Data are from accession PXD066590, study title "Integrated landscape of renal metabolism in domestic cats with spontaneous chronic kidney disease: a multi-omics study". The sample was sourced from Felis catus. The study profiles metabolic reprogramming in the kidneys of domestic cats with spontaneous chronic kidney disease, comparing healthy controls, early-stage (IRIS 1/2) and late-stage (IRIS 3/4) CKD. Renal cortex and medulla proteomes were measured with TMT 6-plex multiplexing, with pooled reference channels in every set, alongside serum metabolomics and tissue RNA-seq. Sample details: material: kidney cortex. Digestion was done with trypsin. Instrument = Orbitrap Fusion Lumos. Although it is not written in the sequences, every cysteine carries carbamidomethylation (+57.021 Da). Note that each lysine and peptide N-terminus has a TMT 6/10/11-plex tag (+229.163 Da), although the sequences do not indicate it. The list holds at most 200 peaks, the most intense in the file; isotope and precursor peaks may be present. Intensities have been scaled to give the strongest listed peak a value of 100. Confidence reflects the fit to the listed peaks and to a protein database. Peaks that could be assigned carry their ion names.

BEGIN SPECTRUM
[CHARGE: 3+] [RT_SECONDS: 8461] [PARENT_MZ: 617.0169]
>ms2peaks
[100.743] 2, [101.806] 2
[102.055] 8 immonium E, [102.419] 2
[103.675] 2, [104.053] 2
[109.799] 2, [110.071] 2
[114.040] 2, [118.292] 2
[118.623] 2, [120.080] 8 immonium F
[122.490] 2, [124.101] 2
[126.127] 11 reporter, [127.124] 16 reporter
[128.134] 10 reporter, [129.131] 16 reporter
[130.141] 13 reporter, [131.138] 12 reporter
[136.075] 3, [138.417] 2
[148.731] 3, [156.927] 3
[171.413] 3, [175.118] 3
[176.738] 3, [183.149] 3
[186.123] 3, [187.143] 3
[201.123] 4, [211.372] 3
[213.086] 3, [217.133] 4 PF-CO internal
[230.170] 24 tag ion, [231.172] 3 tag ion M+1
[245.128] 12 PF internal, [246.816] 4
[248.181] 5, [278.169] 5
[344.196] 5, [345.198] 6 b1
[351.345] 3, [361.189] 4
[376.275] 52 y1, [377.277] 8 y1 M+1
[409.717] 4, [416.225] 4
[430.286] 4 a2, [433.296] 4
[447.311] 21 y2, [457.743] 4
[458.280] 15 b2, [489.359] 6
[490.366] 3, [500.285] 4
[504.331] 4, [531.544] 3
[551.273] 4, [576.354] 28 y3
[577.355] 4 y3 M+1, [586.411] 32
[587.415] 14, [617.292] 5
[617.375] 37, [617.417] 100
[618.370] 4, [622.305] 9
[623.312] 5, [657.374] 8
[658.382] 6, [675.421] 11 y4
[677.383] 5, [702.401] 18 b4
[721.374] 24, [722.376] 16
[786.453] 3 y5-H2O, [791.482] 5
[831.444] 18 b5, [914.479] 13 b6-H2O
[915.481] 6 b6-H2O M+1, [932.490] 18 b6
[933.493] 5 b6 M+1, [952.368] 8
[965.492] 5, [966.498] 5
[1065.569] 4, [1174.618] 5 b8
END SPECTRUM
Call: DLPFETLEVEAK (prob. 99%)
Precursor mass error: +0.1 ppm | Matched intensity: 47% | Bond coverage: 9 of 11 | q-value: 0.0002 | Residues the ladder does not order: P3-F4, L7-E8